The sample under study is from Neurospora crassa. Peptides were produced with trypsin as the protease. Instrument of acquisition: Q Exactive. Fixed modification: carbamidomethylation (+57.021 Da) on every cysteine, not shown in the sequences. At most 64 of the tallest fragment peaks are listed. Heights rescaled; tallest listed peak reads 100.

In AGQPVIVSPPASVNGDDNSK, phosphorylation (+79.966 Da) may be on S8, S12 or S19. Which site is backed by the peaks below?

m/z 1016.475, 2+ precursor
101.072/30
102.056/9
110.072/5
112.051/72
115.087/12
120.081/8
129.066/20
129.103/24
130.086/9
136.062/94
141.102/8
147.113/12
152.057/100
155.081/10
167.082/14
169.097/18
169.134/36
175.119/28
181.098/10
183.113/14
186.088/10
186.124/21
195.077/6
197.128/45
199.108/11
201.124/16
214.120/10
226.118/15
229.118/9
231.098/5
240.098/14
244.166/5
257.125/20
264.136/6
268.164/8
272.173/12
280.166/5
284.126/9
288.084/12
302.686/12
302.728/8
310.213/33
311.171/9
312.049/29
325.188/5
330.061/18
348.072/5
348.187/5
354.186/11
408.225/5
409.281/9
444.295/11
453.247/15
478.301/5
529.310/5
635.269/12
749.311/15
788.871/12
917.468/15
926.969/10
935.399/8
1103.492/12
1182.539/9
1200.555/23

The assignment to S8 agrees with y(9) at 935.399, y(11) at 1103.492 and y(12) at 1200.555, while the assignment to S12 does not. Compatible with y(6) at 635.269, y(7) at 749.311 and y(12) at 1200.555: S8. Not compatible: S19. The site of modification is S8; the peptide is AGQPVIVS(+79.97)PPASVNGDDNSK.

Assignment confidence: 99%
Peak assignments: a(2) at 101.072; b(2) at 129.066; y(1)-18 at 129.103; y(1)-17 at 130.086; y(1) at 147.113; b(3)-17 at 240.098; b(3) at 257.125; y(3) at 348.187; b(5) at 453.247; y(6) at 635.269; y(7) at 749.311; y(9) at 935.399; y(11) at 1103.492; y(12)-18 at 1182.539; y(12) at 1200.555